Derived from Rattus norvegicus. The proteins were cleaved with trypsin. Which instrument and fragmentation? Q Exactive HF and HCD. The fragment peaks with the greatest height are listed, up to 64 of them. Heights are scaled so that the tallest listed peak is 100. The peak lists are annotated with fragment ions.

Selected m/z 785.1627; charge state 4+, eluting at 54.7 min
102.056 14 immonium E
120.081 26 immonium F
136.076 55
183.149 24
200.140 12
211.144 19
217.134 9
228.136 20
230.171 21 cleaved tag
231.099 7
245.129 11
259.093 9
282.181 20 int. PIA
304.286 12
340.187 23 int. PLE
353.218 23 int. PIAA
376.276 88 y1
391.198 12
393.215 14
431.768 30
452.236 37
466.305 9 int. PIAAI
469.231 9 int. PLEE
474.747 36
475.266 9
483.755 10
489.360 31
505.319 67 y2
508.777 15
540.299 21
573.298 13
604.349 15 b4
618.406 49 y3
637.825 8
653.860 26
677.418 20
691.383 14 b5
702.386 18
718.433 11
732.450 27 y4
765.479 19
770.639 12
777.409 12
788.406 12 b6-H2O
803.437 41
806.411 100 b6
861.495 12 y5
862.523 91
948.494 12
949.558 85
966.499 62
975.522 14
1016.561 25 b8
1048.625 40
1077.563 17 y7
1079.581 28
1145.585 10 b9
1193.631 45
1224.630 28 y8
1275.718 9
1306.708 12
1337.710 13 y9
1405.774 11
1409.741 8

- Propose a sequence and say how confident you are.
  (+229.16)-SSSLSDPLEESSPIAAIFDTENLEK(+229.16)
Chance of being right: 99%
Another precursor seems to contribute: (+229.16)-EETLTYLNIVSPFELK(+229.16) (3+), giving y2 489.36, b4 702.39, b5 803.44, y5 862.52, y6 949.56, b6 966.50, y7 1048.63, b7 1079.58, b8 1193.63, b9 1306.71, b10 1405.77